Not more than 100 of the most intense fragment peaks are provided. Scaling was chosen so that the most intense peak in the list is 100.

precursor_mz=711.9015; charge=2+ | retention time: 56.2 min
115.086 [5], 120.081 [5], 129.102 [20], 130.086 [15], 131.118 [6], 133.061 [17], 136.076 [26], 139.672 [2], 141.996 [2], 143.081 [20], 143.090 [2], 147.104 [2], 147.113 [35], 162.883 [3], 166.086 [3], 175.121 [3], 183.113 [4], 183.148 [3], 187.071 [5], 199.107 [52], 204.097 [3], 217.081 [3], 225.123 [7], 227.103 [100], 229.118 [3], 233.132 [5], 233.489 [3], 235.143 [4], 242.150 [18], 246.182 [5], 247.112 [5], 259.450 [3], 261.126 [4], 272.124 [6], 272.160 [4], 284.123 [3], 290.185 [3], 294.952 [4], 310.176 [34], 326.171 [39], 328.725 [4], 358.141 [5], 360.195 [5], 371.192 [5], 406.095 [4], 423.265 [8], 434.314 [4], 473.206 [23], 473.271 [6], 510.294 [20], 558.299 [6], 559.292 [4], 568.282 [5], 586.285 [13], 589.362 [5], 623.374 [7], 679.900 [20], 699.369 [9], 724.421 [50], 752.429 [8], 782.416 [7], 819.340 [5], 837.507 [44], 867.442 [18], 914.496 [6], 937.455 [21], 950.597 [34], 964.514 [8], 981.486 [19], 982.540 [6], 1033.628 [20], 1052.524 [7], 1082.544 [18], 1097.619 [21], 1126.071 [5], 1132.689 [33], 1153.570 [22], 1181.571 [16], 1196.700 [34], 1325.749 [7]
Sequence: PEVM[Oxidation]LLTLSLYK
Confidence in the match: 99%
PTMs: oxidation on M4; Error: +3.1 ppm
Peaks accounted for:
- y1, 147.11
- y2, 310.18
- y3, 423.27
- y4, 510.29
- y5, 623.37
- y6, 724.42
- y7, 837.51
- y8, 950.60
- y9, 1097.62
- y10, 1196.70
- y11, 1325.75
- b2, 227.10
- b3, 326.17
- b4, 473.21
- b5, 586.29
- b6, 699.37
- y1-18, 129.10
- y1-17, 130.09
- y9-64, 1033.63
- b5-18, 568.28
- b7-18, 782.42
- b9-18, 982.54
- a2, 199.11
- a5, 558.30
- parent-64^2, 679.90
- internal EV, 229.12
- internal M[Oxidation]L-28, 233.13
- internal VM[Oxidation], 247.11
- internal M[Oxidation]L, 261.13
- internal VM[Oxidation]L, 360.20
- imm(Y), 136.08

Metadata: Material from Homo sapiens was analysed. Spectra were acquired by HCD fragmentation.